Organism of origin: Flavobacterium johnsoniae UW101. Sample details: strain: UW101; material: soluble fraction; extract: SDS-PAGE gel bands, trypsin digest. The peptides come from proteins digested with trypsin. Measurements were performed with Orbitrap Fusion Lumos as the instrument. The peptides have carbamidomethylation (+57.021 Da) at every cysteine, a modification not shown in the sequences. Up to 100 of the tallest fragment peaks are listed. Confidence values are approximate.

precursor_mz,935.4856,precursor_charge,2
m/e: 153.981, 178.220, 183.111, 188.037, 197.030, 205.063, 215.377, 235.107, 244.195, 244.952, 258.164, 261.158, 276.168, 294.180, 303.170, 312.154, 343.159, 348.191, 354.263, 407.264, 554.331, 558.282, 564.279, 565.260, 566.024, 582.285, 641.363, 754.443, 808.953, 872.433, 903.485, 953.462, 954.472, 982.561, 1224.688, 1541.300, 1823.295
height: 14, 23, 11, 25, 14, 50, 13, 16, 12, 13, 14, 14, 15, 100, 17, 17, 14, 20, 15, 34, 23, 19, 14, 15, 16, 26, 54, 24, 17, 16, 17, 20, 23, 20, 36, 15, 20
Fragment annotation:
| m/z | ion |
|---|---|
| 294.180 | y2+ |
| 641.363 | y5+ |
| 205.063 | b2+ |
| 1224.688 | y10+ |
| 407.264 | y3+ |
| 582.285 | b6-CH4SO+ |
| 754.443 | y6+ |
| 554.331 | y4+ |
| 954.472 | b9-CH4SO+ 13C |
| 982.561 | y8+ |
| 953.462 | b9-CH4SO+ |
| 348.191 | int ISF |
| 903.485 | precursor-CH4SO++ |
| 235.107 | int SF |
| 276.168 | y2-H2O+ |
| 343.159 | int LDN |
| 261.158 | int FL |
Putative peptide: GM[+15.9949]LDNVNKEVISFLFK
Assignment confidence: confident
Alternative assignments: none close
Modified residues: oxidation on M2; Chemical formula: C85H136N20O25S; Monoisotopic mass: 1868.9706 Da; Precursor mass error: -7.5 ppm; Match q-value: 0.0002; Protein match: Protein translocase subunit SecA (secA, A5F9W6); Location: 1002-1017; Neutral mass: 1868.957 Da